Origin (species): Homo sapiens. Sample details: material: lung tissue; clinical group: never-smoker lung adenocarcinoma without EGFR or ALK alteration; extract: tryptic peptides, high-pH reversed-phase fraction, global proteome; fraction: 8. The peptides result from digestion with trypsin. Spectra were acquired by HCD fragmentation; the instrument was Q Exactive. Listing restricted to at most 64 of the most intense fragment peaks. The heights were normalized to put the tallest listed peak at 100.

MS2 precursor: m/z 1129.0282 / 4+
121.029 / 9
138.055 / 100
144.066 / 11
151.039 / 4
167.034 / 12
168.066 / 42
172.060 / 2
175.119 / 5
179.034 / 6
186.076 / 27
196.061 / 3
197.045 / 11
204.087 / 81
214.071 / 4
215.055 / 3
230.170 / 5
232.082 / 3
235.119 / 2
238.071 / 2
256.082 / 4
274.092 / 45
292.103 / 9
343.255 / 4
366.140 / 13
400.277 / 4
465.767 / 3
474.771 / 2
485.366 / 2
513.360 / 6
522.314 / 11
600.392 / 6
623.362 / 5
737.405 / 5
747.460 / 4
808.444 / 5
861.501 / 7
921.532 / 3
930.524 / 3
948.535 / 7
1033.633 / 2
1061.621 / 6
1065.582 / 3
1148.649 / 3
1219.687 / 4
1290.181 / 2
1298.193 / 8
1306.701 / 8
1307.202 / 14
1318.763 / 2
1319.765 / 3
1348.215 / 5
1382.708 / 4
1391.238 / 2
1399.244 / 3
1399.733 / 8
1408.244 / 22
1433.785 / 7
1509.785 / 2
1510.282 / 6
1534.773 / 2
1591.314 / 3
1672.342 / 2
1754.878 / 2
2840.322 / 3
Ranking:
1. [+229.1629]-LGLSFNSISAVDNGSLANTPHLR plus an N-glycan near 1899 Da; its composition is open, taking the precursor as the M+2 isotope peak, probability 0.90
Observed mass: 4512.084 Da
What each peak is:
* 138.055 = HexNAc fragment
* 204.087 = HexNAc
* 168.066 = HexNAc-2H2O
* 186.076 = HexNAc-H2O
* 1408.244 = Y1++
* 1307.202 = Y0++ M+1
* 366.140 = HexHexNAc
* 522.314 = y_4
* 144.066 = HexNAc fragment
* 1306.701 = Y0++
* 948.535 = b_7
* 1433.785 = b_12
* 861.501 = b_6
* 513.360 = b_3
* 1510.282 = Y2++ M+1
* 600.392 = b_4
* 1061.621 = b_8
* 808.444 = y_7
* 230.170 = whole tag
* 623.362 = y_5
* 737.405 = y_6
* 175.119 = y_1
* 343.255 = b_1
* 747.460 = b_5
* 1219.687 = b_10
* 400.277 = b_2
* 1148.649 = b_9
* 930.524 = b_7-H2O
* 1065.582 = y_10
* 921.532 = y_8
* 1319.765 = b_11 M+1
* 1534.773 = y_15-NH3
* 1318.763 = b_11
* 1509.785 = Y2++
* 485.366 = a_3
* 235.119 = internal PH